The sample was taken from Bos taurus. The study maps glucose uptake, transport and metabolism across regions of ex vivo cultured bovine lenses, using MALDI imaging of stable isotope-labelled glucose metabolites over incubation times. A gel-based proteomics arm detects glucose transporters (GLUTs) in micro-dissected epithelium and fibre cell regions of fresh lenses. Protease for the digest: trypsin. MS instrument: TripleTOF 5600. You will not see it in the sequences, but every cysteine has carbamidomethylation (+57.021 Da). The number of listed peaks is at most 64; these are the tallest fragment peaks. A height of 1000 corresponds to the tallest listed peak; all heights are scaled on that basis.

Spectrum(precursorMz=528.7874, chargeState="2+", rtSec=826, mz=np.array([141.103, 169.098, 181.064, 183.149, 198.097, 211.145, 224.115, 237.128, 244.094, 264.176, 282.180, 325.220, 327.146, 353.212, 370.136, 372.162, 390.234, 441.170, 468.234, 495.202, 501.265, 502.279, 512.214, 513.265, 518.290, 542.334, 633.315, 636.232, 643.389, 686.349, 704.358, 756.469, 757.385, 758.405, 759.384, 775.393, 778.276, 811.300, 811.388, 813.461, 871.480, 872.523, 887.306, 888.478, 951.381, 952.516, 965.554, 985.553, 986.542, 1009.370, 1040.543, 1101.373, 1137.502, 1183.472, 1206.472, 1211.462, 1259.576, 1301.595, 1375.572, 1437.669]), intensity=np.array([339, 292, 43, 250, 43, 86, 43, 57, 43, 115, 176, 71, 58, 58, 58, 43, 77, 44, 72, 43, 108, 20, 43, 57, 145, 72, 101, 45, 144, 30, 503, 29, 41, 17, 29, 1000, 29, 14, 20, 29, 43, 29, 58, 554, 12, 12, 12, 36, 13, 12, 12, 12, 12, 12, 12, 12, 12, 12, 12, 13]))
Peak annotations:
775.393: y8
888.478: y9
704.358: y7
141.103: a2
169.098: b2
183.149: int(PL-CO)
282.180: b3
518.290: y5
264.176: b3-H2O
501.265: y5-NH3
633.315: y6
211.145: int(PL)
390.234: y4
325.220: a4
353.212: b4
244.094: int(DQ)
757.385: y8-H2O
686.349: y7-H2O
811.388: b9
Peptide candidates:
1. APLAADQGSVK [99%]
PTMs: none; Formula: C45H77N13O16; Mass error: -0.8 ppm; Intensity explained: 74%; Backbone bonds with an ion: 7 of 10; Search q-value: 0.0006; Protein match: Gap junction protein (GJA8, F1MHI7); Species: Bos taurus; Precursor neutral mass: 1055.560 Da; Order taken from the database: A1-P2, G8-S9, V10-K11